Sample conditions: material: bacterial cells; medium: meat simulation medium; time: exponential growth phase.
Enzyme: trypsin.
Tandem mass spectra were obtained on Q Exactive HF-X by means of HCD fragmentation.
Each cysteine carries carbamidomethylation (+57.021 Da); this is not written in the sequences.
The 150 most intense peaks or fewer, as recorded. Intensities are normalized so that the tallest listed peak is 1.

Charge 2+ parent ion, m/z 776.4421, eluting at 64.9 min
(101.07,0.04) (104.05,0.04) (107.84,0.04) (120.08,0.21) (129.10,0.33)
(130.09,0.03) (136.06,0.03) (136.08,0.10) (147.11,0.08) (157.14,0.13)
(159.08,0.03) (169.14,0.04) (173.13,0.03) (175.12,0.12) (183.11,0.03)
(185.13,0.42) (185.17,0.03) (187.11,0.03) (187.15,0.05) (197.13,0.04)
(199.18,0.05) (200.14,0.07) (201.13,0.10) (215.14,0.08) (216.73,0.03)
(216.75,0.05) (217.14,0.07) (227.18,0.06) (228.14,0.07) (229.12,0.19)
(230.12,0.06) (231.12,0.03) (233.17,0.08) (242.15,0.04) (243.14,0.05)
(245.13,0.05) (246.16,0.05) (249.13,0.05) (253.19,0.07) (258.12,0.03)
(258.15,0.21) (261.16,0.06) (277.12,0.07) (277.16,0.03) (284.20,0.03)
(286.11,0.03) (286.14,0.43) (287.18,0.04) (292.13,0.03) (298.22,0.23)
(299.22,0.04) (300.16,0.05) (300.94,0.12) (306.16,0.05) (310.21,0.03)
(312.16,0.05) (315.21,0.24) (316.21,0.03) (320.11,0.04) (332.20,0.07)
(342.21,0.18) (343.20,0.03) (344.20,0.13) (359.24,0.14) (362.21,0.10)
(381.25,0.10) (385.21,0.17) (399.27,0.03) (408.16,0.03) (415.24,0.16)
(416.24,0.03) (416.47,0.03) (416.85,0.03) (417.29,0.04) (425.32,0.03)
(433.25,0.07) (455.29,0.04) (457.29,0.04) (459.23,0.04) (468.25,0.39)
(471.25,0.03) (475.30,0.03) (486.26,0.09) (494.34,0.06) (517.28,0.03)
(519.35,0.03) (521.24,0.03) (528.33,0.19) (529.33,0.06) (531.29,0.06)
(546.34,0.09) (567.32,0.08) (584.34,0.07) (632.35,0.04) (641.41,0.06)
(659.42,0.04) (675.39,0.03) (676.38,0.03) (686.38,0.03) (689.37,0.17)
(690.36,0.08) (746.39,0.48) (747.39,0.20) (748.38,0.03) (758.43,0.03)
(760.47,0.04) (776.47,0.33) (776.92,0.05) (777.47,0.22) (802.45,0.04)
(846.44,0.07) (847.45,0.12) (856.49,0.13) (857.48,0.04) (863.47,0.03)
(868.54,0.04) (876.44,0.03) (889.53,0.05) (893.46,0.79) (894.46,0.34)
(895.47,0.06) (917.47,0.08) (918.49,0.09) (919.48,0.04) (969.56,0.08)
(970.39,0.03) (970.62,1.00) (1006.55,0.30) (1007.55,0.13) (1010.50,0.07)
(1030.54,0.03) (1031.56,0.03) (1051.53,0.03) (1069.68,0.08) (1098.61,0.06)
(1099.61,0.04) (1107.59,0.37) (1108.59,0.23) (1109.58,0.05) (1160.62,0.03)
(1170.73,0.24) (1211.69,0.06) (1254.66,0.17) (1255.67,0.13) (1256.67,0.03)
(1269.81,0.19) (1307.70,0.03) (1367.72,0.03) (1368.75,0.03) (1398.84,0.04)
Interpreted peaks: [(175.12, "y1"), (246.16, "y2"), (359.24, "y3"), (531.29, "y5"), (632.35, "y6"), (689.37, "y7"), (746.39, "y8"), (893.46, "y9"), (1006.55, "y10"), (1107.59, "y11"), (1254.66, "y12"), (185.13, "b2"), (298.22, "b3"), (546.34, "b5"), (659.42, "b6"), (528.33, "b5-H2O"), (641.41, "b6-H2O"), (157.14, "a2"), (286.14, "int GDL"), (300.16, "int DLA"), (332.20, "int ALF"), (344.20, "int LFT-H2O"), (362.21, "int LFT"), (433.25, "int ALFT"), (475.30, "int LFTI"), (120.08, "imm. F"), (299.22, "b3 iso1"), (529.33, "b5-H2O iso1"), (747.39, "y8 iso1"), (894.46, "y9 iso1"), (895.47, "y9 iso2"), (1007.55, "y10 iso1"), (1108.59, "y11 iso1"), (1255.67, "y12 iso1"), (1256.67, "y12 iso2")]
Potential peptides:
1. IALFTIFGGTGDLAR, probability 0.99
Modifications: none
Theoretical neutral mass: 1550.8457 Da
Intensity explained: 41%
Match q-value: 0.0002
Protein match: Glucose-6-phosphate 1-dehydrogenase (zwf, A0AAW9JP76)
Location: 6-20
Precursor neutral mass: 1550.870 Da
Probably mixed in: DLLLEIGLEEIPAK (2+), giving y1 147.11, b2 229.12, y3 315.21, b3 342.21, b4 455.29, b5 584.34, y6 686.38, y8 856.49